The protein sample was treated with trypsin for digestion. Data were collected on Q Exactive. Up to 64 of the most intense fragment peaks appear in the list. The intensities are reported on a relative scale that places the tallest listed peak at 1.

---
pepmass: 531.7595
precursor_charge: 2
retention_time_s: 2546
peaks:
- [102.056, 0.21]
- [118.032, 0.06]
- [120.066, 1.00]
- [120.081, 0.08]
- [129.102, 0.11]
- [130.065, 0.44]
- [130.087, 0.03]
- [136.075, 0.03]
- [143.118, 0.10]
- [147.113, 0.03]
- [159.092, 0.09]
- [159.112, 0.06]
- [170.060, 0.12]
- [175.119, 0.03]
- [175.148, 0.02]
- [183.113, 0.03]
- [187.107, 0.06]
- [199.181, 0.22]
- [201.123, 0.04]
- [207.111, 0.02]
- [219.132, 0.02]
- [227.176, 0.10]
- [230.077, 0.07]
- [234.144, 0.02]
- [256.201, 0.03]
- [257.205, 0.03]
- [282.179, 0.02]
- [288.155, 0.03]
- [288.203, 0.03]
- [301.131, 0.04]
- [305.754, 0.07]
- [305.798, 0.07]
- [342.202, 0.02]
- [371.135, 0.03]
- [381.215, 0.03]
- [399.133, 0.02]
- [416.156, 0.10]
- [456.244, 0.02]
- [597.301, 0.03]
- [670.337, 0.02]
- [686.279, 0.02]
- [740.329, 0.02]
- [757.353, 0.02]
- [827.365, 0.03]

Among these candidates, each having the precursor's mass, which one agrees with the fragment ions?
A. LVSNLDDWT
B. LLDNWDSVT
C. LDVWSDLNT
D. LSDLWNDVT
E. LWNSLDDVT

LLDNWDSVT (B).

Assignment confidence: confident
Fragment annotation: 102.056 y_1-H2O, 120.066 y_1, 159.092 imm. W, 159.112 int. SV-CO, 187.107 int. SV, 199.181 a_2, 201.123 y_2-H2O, 219.132 y_2, 227.176 b_2, 230.077 int. DN, 288.155 y_3-H2O, 301.131 int. NW, 342.202 b_3, 416.156 int. DNW, 456.244 b_4, 740.329 b_6-NH3, 757.353 b_6, 827.365 b_7-NH3